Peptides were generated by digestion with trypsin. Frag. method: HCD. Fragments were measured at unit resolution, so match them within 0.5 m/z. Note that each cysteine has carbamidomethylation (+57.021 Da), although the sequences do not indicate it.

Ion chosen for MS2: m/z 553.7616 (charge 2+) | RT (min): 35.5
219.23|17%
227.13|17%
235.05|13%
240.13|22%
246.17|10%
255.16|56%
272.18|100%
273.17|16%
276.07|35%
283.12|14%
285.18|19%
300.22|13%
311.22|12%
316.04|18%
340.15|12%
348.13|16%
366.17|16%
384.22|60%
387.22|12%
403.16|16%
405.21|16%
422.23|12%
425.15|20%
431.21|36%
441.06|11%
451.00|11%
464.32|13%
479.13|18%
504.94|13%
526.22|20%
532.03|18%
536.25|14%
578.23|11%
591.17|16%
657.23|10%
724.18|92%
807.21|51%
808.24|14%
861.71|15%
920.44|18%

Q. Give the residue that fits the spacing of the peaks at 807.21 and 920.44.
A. The observed gap, 113.23, agrees with the residue mass of leucine or isoleucine (L/I), 113.08.

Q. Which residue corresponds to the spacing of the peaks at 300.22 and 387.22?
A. A residue mass of 87.03, that of serine (S), matches the observed gap of 87.00.

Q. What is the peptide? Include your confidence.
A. WISEWEKE - near certain

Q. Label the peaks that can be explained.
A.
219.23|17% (none)
227.13|17% (none)
235.05|13% (none)
240.13|22% (none)
246.17|10% (none)
255.16|56% (none)
272.18|100% (a2)
273.17|16% (none)
276.07|35% (y2)
283.12|14% (none)
285.18|19% (none)
300.22|13% (b2)
311.22|12% (none)
316.04|18% (none)
340.15|12% (none)
348.13|16% (none)
366.17|16% (none)
384.22|60% (none)
387.22|12% (b3)
403.16|16% (none)
405.21|16% (y3)
422.23|12% (none)
425.15|20% (none)
431.21|36% (none)
441.06|11% (none)
451.00|11% (none)
464.32|13% (none)
479.13|18% (none)
504.94|13% (none)
526.22|20% (none)
532.03|18% (none)
536.25|14% (none)
578.23|11% (none)
591.17|16% (y4)
657.23|10% (none)
724.18|92% (none)
807.21|51% (y6)
808.24|14% (y6 isotope)
861.71|15% (none)
920.44|18% (y7)

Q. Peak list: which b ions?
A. b2 and b3.

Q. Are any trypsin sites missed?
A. The number of missed sites is 1: after K7.

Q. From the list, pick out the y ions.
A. y2, y3, y4, y6 and y7.

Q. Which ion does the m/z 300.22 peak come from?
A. The signal at m/z 300.22 is annotated b2: the first 2 residues (WI), charge 1+.